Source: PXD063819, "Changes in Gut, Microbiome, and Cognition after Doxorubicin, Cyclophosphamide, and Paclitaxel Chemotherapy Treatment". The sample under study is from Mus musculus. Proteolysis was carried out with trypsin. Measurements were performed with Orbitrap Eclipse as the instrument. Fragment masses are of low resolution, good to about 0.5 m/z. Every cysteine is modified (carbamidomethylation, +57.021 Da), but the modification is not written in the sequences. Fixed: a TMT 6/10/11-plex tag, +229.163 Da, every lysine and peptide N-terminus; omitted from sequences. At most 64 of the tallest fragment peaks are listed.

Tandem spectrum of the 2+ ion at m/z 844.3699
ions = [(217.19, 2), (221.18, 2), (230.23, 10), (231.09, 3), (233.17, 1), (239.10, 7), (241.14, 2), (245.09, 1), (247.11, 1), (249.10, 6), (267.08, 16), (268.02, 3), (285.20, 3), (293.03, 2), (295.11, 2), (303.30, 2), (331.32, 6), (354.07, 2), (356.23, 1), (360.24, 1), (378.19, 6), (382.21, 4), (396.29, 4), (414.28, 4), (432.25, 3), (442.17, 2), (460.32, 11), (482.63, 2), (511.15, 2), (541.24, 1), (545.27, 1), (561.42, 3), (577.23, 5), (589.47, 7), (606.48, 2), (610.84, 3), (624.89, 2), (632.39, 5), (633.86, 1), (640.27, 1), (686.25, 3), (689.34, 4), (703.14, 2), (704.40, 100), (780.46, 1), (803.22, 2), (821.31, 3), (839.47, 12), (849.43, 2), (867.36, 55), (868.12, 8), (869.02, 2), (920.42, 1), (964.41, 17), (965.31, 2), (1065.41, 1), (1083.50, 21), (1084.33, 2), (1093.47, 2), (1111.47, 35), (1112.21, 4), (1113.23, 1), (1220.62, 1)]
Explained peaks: 293.03 is y2-H2O | 303.30 is a1 | 331.32 is b1 | 432.25 is a2 | 442.17 is b2-H2O | 460.32 is b2 | 561.42 is a3 | 577.23 is y4 | 589.47 is b3 | 686.25 is b4-H2O | 704.40 is b4 | 821.31 is y6 | 839.47 is a5 | 849.43 is b5-H2O | 867.36 is b5 | 964.41 is b6 | 965.31 is b6 M+1 | 1083.50 is a7 | 1093.47 is b7-H2O | 1111.47 is b7
Top hit: TEEDYPFHEEY
Confidence: 99%
Not ruled out: none in contention
Modified residues: only the fixed ones
Bonds covered: 7 of 10
Residues the ladder does not order: H8-Y11